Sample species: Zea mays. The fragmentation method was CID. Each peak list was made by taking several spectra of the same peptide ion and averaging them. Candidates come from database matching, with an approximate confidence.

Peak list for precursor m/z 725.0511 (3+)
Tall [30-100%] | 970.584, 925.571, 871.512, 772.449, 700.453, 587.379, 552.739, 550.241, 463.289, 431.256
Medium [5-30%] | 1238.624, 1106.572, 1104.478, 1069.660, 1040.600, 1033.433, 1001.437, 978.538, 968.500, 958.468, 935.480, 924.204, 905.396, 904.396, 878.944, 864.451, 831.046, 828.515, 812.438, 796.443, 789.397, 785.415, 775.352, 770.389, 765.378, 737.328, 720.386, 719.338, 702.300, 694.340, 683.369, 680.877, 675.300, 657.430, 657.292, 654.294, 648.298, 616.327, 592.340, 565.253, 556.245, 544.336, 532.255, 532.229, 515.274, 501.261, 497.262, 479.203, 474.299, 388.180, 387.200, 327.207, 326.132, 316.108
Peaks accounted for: 316.108 [internal-GEE] | 431.256 [y4+] | 479.203 [b4+] | 532.229 [b5-H2O+] | 544.336 [y5+] | 550.241 [b5+] | 657.430 [y6+] | 772.449 [y7+] | 775.352 [b8+] | 812.438 [y16++] | 871.512 [y8+] | 904.396 [b9+] | 905.396 [b9+ M+1] | 970.584 [y9+] | 1033.433 [b10+] | 1069.660 [y10+] | 1104.478 [b11+]
Likeliest peptide: TTFEAPAGEEAVVVDLLGLNK
Assignment confidence: confident
Modified residues: none
Calculated mass: 2172.1314 Da
Bonds covered: 12 of 20